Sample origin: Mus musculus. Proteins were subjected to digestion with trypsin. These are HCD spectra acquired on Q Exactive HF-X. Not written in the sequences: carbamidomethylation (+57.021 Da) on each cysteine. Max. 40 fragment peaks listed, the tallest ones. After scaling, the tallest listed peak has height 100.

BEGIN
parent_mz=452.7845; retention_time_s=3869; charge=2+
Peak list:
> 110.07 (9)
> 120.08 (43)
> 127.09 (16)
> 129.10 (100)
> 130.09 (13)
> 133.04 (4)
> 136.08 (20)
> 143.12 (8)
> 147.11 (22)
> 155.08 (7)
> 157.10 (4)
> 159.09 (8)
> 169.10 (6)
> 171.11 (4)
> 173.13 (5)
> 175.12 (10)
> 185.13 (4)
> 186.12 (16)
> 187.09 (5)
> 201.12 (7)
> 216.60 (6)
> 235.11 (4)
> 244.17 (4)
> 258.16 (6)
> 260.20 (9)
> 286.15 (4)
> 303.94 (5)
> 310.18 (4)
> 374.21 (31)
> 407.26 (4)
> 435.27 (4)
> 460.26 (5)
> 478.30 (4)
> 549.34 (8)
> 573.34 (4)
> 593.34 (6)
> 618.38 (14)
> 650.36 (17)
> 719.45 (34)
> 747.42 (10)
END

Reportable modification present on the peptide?
No.

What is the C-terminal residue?
Lysine, written K.

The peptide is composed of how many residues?
The peptide has 9 residues.

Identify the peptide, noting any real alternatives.
GKGLAAFLK
Match confidence: 0.99

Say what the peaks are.
120.08 is immonium F, 129.10 is y_1-18, 130.09 is y_1-17, 147.11 is y_1, 169.10 is b_2-17, 186.12 is b_2, 260.20 is y_2, 407.26 is y_3, 478.30 is y_4, 549.34 is y_5, 719.45 is y_7

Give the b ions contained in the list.
b2.

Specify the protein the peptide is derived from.
Splicing factor 3B subunit 1 (Sf3b1, Q99NB9), residues 740 to 748.

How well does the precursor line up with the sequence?
Theoretical m/z 452.7844; mass error +0.3 ppm.